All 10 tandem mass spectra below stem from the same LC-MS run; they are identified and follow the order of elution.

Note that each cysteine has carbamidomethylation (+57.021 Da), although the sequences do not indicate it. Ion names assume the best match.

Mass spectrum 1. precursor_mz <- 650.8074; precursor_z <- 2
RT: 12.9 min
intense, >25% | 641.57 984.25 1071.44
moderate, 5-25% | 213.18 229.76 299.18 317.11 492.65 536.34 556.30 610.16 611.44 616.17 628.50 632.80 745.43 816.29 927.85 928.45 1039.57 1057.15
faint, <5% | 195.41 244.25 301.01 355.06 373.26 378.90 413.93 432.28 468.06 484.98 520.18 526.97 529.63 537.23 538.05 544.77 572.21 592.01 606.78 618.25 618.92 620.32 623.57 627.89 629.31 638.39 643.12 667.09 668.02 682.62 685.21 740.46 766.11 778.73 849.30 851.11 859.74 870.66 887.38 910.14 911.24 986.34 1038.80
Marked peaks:
984.25  y10
641.57  precursor-18(2+)
1071.44  y11
536.34  y11(2+)
229.76  b2
1057.15  b11
492.65  y10(2+)
317.11  b3
816.29  y8
745.43  y7
616.17  y6
928.45  b10
299.18  b3-18
556.30  b6
244.25  y2
685.21  b7
355.06  y3-18
887.38  y9
468.06  b5-17
Possible sequences:
1. NDSPAAESVGEPK: 99%

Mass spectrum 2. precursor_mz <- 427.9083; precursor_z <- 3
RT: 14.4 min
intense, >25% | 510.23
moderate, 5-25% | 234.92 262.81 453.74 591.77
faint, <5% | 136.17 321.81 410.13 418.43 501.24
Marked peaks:
510.23  y9(2+)
591.77  y10(2+)
453.74  y8(2+)
136.17  immonium Y
Possible sequences:
1. VYITKVENTSK: 90%

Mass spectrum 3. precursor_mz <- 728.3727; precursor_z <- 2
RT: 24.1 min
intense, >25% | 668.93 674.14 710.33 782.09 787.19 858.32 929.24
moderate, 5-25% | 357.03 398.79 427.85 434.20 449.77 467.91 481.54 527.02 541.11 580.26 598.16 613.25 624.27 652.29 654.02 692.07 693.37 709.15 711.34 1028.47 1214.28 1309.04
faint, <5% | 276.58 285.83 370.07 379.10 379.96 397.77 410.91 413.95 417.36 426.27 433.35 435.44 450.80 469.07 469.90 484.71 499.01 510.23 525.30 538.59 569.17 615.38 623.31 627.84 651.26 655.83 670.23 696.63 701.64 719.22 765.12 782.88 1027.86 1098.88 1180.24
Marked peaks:
929.24  y9
674.14  y6
787.19  y7
782.09  b8
858.32  y8
668.93  b7
1214.28  y12
1028.47  y10
527.02  b5
598.16  b6
427.85  b4
541.11  y11-18(2+)
580.26  b6-18
357.03  b3
719.22  precursor-18(2+)
651.26  b7-18
410.91  b4-17
499.01  a5
1180.24  b12
510.23  b5-17
765.12  b8-17
Possible sequences:
1. LQDAVAALPDDAEK: 99%

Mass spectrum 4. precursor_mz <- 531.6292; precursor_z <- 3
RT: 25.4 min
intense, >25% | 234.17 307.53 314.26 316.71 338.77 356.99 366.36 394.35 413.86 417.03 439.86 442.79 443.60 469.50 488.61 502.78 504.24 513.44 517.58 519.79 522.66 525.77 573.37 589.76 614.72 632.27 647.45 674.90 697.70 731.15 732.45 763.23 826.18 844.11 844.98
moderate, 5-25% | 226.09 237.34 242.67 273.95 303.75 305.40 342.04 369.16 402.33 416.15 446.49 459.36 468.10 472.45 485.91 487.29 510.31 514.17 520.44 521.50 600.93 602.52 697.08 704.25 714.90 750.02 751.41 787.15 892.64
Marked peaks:
632.27  y5
366.36  y6(2+)
589.76  y10(2+) or b11(2+)
647.45  y11(2+)
732.45  y13(2+)
439.86  y7(2+)
704.25  y12(2+)
416.15  y3
Possible sequences:
1. EGLDKATFVESIRK: 99%

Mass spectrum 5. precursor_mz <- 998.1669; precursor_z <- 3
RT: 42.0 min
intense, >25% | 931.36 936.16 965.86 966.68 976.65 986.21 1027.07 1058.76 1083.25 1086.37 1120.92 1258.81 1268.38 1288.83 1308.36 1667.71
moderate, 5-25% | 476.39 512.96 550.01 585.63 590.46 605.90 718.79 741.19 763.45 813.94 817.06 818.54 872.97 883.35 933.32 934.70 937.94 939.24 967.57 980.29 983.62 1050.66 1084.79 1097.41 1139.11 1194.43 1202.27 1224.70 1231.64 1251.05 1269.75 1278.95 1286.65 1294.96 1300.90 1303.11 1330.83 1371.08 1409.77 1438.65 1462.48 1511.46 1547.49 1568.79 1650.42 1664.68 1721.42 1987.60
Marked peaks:
1308.36  b26(2+)
763.45  b15(2+)
590.46  y5
1202.27  b24(2+)
1409.77  b28(2+)
605.90  b12(2+)
476.39  y4
Possible sequences:
1. ITDIGEGKVLALLSDSGDAESTTENVSDR: 90%

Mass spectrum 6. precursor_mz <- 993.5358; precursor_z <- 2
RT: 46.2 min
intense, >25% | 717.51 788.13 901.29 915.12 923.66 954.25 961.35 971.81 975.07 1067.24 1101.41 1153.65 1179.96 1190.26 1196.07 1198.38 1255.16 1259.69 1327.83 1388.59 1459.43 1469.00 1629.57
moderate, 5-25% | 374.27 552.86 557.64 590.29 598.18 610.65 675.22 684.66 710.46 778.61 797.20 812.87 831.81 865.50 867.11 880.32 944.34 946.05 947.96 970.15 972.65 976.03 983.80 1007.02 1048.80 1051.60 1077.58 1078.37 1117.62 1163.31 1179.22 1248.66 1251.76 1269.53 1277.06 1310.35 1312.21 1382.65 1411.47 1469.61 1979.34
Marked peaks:
901.29  y9
1459.43  y15
1259.69  y13
1198.38  b12
1067.24  b11-18
1101.41  y11
788.13  y8
1629.57  y17
954.25  b10-18
1388.59  y14
598.18  b6
1382.65  b14
797.20  b8-17
867.11  b9-18
1269.53  b13
Possible sequences:
1. ELNGLAESASILAIGEAEAK: 99%

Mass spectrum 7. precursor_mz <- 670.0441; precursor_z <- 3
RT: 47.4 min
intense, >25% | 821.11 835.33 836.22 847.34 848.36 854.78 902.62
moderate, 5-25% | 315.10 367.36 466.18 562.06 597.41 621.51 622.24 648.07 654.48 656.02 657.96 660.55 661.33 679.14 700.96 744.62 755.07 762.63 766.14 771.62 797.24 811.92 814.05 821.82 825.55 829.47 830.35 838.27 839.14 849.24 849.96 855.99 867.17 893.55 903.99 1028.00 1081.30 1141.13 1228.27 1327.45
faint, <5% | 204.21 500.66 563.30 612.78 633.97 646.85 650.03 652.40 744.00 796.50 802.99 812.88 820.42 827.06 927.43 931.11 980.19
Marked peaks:
847.34  y16(2+)
821.11  b16(2+)
771.62  b15(2+)
867.17  y8
797.24  b8-17
367.36  y3
315.10  b3
466.18  y4
766.14  y7
654.48  y12(2+)
903.99  y17(2+)
679.14  y6
661.33  y6-18
204.21  y2
927.43  b9
612.78  b12-18(2+)
Possible sequences:
1. NSIPTTSILTITSNVVYGK: 99%

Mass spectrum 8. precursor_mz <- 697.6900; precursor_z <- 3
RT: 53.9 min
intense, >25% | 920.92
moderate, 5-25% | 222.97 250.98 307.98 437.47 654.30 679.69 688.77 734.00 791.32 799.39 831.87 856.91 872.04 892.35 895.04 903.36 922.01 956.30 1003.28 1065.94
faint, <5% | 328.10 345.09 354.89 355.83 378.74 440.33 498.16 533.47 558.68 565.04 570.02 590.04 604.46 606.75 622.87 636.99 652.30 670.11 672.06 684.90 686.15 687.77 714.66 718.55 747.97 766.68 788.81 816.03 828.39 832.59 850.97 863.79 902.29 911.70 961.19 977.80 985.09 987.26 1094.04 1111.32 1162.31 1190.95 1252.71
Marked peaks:
920.92  y17(2+)
799.39  y14(2+)
856.91  y15(2+)
734.00  y13(2+) or b14-18(2+)
250.98  b2
307.98  b3
1252.71  y11
Possible sequences:
1. SYGADMVDVLTGFKFIAEK: 90%

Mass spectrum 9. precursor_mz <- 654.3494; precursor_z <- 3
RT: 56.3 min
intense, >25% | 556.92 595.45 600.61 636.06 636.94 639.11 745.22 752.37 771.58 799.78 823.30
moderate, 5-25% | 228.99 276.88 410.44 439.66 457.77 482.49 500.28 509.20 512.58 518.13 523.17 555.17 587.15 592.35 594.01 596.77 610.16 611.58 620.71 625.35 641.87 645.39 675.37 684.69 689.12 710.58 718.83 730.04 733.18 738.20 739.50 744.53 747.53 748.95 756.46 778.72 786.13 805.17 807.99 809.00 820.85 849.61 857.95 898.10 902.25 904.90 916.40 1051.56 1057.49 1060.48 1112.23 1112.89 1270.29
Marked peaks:
752.37  y12(2+)
556.92  y9(2+)
595.45  b11-18(2+)
684.69  b12(2+)
1112.23  y9
916.40  y7
809.00  y13(2+)
902.25  y15(2+)
523.17  b10(2+)
555.17  b6
Possible sequences:
1. ASSVIPFFPVYCIGLYK: 90%

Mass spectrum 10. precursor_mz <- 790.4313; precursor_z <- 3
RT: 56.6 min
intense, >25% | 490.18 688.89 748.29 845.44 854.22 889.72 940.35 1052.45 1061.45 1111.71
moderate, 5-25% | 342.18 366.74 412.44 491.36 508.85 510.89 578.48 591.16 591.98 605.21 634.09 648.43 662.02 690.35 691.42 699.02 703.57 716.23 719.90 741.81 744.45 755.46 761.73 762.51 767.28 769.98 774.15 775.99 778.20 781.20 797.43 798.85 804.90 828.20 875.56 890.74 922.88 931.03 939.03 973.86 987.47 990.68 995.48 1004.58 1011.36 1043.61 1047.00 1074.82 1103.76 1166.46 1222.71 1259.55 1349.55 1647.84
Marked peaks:
940.35  b18(2+)
1111.71  b21(2+)
845.44  b16-18(2+)
889.72  b17(2+)
1061.45  b20(2+)
854.22  b16(2+)
1052.45  b20-18(2+)
688.89  b13-18(2+)
490.18  y4
591.16  y5
662.02  y6
648.43  b12(2+)
1103.76  y21(2+)
491.36  y4 13C
1047.00  y20(2+)
Possible sequences:
1. YLGFKGNTTAELVEALATEITK: 99%

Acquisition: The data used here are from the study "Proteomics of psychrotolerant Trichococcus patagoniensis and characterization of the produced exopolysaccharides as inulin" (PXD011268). The sample material stems from Trichococcus patagoniensis. Conditions of this sample: strain: DSM 18806T; material: cells; treatment: growth at 0 °C; extract: French press lysate, in-gel tryptic digest; fraction: gel slice b. The proteins were cleaved with trypsin. Precursors were fragmented using CID; instrument: LTQ Orbitrap. The fragment scans are low resolution (about ±0.5 m/z).